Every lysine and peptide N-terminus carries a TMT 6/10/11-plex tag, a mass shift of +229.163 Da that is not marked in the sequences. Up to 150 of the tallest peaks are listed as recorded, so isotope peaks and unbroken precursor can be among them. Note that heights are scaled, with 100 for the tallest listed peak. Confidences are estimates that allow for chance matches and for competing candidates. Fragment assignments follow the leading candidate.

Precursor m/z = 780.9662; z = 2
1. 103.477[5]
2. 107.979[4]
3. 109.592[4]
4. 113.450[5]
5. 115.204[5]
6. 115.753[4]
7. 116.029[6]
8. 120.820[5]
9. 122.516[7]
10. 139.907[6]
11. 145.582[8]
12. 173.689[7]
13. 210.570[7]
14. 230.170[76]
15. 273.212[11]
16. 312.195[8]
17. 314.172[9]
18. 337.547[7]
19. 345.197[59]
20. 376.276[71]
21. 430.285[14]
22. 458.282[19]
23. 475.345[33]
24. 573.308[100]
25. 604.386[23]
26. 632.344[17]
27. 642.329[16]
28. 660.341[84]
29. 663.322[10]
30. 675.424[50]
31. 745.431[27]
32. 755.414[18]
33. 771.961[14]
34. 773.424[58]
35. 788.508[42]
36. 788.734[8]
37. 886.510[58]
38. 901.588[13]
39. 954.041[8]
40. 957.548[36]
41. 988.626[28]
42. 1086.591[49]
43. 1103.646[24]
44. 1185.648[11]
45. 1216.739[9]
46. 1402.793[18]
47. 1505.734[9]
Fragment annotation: 376.276 = y1 +K, 475.345 = y2 +V, 604.386 = y3 +E, 675.424 = y4 +A, 788.508 = y5 +I, 901.588 = y6 +I, 988.626 = y7 +S, 1103.646 = y8 +D, 1216.739 = y9 +L, 345.197 = b1 +D, 458.282 = b2 +L, 573.308 = b3 +D, 660.341 = b4 +S, 773.424 = b5 +I, 886.510 = b6 +I, 957.548 = b7 +A, 1086.591 = b8 +E, 1185.648 = b9 +V, 642.329 = b4-H2O, 755.414 = b5-H2O, 430.285 = a2, 632.344 = a4, 745.431 = a5, 771.961 = prec-H2O²⁺, 314.172 = internal-IAE, 230.170 = tag ion
Best hit: DLDSIIAEVK
Estimated probability: 99%
Modifications: only the fixed ones
Formula: C64[13C]8H123N13[15N]2O22
Precursor mass error: +0.1 ppm
Explained intensity: 86%
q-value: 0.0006
Observed mass: 1559.918 Da

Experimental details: Material from Canis lupus familiaris was analysed. APEX2 biotin-phenol labelling, SP3 digestion with trypsin, TMT10plex labelling, high-pH fractionation into 6 fractions, nanoLC on Orbitrap Fusion Lumos, data-dependent acquisition. Experimental condition: strain: MDCK-II. Digestion of the proteins employed trypsin. MS/MS acquired on Orbitrap Fusion Lumos.